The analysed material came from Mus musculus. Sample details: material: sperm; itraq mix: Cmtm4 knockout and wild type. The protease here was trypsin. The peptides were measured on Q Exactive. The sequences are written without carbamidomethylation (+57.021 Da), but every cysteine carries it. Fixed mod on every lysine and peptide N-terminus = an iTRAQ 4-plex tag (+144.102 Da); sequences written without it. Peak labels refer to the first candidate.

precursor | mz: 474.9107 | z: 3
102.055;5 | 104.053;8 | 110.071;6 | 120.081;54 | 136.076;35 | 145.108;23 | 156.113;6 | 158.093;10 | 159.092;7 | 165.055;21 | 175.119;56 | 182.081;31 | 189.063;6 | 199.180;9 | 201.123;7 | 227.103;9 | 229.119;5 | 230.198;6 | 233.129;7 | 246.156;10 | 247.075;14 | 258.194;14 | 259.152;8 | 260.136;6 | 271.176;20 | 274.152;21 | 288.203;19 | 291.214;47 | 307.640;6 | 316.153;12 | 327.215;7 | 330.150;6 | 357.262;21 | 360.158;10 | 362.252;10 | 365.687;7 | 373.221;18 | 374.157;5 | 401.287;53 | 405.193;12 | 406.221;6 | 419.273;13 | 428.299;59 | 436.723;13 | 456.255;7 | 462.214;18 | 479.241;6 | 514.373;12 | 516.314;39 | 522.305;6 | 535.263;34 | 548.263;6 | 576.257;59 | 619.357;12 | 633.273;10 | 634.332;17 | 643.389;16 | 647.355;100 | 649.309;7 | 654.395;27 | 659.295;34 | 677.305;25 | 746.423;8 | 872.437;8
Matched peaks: y1 at 175.12, y2 at 288.20, y3 at 401.29, y4 at 516.31, y5 at 647.36, y6 at 746.42, b1 at 274.15, b2 at 405.19, b3 at 462.21, b4 at 576.26, b5 at 677.31, y1-NH3 at 158.09, y2-NH3 at 271.18, b5-H2O at 659.30, a1 at 246.16, a4 at 548.26, a5 at 649.31, internal TV at 201.12, internal DI at 229.12, internal MD at 247.08, internal MDI at 360.16, E immonium at 102.06, M immonium at 104.05, intact tag at 145.11
Top hit: EMGNTVMDIIR, probability 0.99
Modifications: only the fixed ones; Molecular formula: C56[13C]3H103N16[15N]O19S2; Mass error: -1.8 ppm; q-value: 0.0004; Source protein: CD82 antigen (Cd82, P40237); Protein positions: 116-126; Protein's organism: Mus musculus; Precursor neutral mass: 1421.710 Da; Residues the ladder does not order: none